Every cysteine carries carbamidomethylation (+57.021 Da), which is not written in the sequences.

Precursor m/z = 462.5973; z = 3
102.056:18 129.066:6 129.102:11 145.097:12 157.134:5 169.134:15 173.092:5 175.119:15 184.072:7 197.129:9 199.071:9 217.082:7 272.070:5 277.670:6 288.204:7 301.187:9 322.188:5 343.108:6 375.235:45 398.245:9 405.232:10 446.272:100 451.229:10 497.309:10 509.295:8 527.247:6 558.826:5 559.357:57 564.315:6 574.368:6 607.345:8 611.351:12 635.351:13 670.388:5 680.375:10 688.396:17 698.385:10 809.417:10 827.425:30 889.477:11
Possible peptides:
1. KTAPVGGSELASLR: almost certain
Formula: C59H104N18O20
Error: +1.9 ppm
Share of listed intensity explained: 80%
Cleavages seen: 11 of 13
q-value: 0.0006
Observed mass: 1384.770 Da
Residues whose order the peaks leave open: K1-A3
Peaks accounted for:
ion	m/z
immonium E	102.056
int(TA-28)	145.097
int(PV-28)	169.134
int(TA)	173.092
y1	175.119
int(PV)	197.129
int(SE-18)	199.071
int(SE)	217.082
b6(2+)	277.670
y2	288.204
b3	301.187
y3	375.235
b4	398.245
y4	446.272
b5	497.309
int(PVGGSE)	527.247
y5	559.357
b7	611.351
y6-18	670.388
b8-18	680.375
y6	688.396
b8	698.385
b9-18	809.417
b9	827.425
y9	889.477

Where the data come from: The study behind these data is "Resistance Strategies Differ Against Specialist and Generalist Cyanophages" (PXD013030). Sample conditions: organism: Synechococcus; treatment: cyanophage infection. The enzyme used for digestion was trypsin. Instrument: Q Exactive; fragmentation: HCD.